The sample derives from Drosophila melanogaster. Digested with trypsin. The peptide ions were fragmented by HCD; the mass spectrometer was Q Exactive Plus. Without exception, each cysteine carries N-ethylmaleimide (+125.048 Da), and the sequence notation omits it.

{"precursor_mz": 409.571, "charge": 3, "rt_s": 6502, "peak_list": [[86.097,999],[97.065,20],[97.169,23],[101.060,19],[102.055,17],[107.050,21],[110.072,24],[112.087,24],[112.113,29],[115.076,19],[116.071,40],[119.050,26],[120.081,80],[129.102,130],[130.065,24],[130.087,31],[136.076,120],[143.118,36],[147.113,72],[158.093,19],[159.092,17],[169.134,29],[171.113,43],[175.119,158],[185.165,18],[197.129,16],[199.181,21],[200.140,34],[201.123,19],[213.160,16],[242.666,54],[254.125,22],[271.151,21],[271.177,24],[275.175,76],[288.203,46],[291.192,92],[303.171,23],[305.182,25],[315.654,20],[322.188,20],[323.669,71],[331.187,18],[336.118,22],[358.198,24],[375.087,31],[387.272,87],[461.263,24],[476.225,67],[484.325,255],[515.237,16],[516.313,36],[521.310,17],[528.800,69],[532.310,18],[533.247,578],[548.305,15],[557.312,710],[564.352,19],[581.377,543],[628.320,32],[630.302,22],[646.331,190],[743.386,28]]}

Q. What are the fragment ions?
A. 86.10 immonium L/I, 112.09 immonium R-17, 120.08 immonium F, 143.12 a_2, 158.09 y_1-17, 169.13 PV-28 internal, 171.11 b_2, 175.12 y_1, 185.17 VI-28 internal, 197.13 PV internal, 200.14 a_3, 213.16 VI internal, 242.67 y_4^2, 271.15 GGR internal, 271.18 y_2-17, 288.20 y_2, 291.19 y_5^2, 323.67 b_6^2, 387.27 y_3, 476.23 GRFD internal, 484.33 y_4, 528.80 y_9^2, 548.31 y_10-18^2, 557.31 y_10^2, 564.35 y_5-17, 581.38 y_5, 628.32 b_6-18, 646.33 b_6, 743.39 b_7

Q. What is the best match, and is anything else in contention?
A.
  LGGRFDPPVIR (0.99)

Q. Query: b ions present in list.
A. b2, b6 and b7.